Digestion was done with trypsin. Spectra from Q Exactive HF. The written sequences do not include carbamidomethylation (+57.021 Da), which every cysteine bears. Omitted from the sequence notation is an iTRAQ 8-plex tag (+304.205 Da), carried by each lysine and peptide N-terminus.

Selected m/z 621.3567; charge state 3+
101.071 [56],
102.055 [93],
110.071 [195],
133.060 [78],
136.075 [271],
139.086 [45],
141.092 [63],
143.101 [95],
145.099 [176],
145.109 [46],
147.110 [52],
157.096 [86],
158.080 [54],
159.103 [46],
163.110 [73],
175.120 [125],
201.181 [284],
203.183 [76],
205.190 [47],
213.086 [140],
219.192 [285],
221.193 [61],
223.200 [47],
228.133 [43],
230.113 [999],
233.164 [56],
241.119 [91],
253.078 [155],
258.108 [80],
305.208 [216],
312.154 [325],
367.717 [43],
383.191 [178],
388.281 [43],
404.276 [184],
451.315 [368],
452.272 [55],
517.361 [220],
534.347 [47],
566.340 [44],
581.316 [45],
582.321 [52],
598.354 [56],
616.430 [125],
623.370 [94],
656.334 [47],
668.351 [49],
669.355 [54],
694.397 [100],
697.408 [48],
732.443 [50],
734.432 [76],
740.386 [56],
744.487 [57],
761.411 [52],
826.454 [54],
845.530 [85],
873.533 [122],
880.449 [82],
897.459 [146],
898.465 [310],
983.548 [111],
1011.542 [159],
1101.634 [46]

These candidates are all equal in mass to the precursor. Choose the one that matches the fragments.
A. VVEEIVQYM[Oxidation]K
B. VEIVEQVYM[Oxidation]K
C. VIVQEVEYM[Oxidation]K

Answer: C (VIVQEVEYM[Oxidation]K). Number of matched b and y ions: 5 for A, 5 for B and 9 for C.

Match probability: 99%
Marked peaks: imm(Q) 101.071, imm(E) 102.055, imm(Y) 136.075, cleaved tag 305.208, b1 404.276, y1 451.315, b2 517.361, y2-NH3 581.316, y2 598.354, b3 616.430, y3-CH4SO 697.408, b4 744.487, y3 761.411, y4-CH4SO 826.454, a5 845.530, b5 873.533, b7 1101.634